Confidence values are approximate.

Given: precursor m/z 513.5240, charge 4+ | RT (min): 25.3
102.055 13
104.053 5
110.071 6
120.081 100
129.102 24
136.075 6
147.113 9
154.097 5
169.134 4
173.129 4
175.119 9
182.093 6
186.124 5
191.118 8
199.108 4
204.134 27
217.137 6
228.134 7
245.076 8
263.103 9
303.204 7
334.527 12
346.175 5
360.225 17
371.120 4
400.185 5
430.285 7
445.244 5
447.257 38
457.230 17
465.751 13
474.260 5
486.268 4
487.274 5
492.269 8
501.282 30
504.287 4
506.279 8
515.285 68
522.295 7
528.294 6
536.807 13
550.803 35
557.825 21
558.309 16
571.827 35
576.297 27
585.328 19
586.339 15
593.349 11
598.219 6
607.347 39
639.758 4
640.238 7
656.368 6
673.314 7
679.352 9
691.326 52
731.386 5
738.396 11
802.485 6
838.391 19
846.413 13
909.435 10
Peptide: RYHKPTFVIAFDESGVGK
Confidence: 0.99
Calculated mass: 2050.0636 Da
Mass error: +1.6 ppm
Bond coverage: 14 of 17
Protein: Single-stranded-DNA-specific exonuclease RecJ (Amuc_0051, B2ULA8)
Position in protein: 386-403
Observed mass: 2050.067 Da
Order not fixed by the main ion series: R1-H3, T6-F7
Assignments:
102.055 13 Imm-E
104.053 5 n/a
110.071 6 Imm-H
120.081 100 Imm-F
129.102 24 y_1-H2O
136.075 6 Imm-Y
147.113 9 y_1
154.097 5 n/a
169.134 4 n/a
173.129 4 n/a
175.119 9 n/a
182.093 6 n/a
186.124 5 y_2-H2O
191.118 8 n/a
199.108 4 internal-PT
204.134 27 y_2
217.137 6 n/a
228.134 7 b_5^3
245.076 8 internal-DE
263.103 9 internal-FD
303.204 7 y_3
334.527 12 n/a
346.175 5 internal-PTF
360.225 17 y_4
371.120 4 n/a
400.185 5 n/a
430.285 7 n/a
445.244 5 internal-PTFV
447.257 38 y_5
457.230 17 b_3
465.751 13 b_7^2
474.260 5 n/a
486.268 4 n/a
487.274 5 n/a
492.269 8 n/a
501.282 30 n/a
504.287 4 n/a
506.279 8 b_8-H2O^2
515.285 68 b_8^2
522.295 7 n/a
528.294 6 n/a
536.807 13 n/a
550.803 35 n/a
557.825 21 n/a
558.309 16 n/a
571.827 35 b_9^2
576.297 27 y_6
585.328 19 b_4
586.339 15 n/a
593.349 11 n/a
598.219 6 n/a
607.347 39 b_10^2
639.758 4 n/a
640.238 7 n/a
656.368 6 n/a
673.314 7 y_7-H2O
679.352 9 n/a
691.326 52 y_7
731.386 5 n/a
738.396 11 b_12^2
802.485 6 n/a
838.391 19 y_8
846.413 13 n/a
909.435 10 y_9

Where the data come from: Source organism: Akkermansia muciniphila ATCC BAA-835. Sample conditions: strain: MucT (ATCC BAA-835); material: cells; medium: basal medium; treatment: vehicle control; time: 21 h. Digestion of the proteins employed trypsin. Acquisition details: instrument Orbitrap Exploris 480, fragmentation HCD.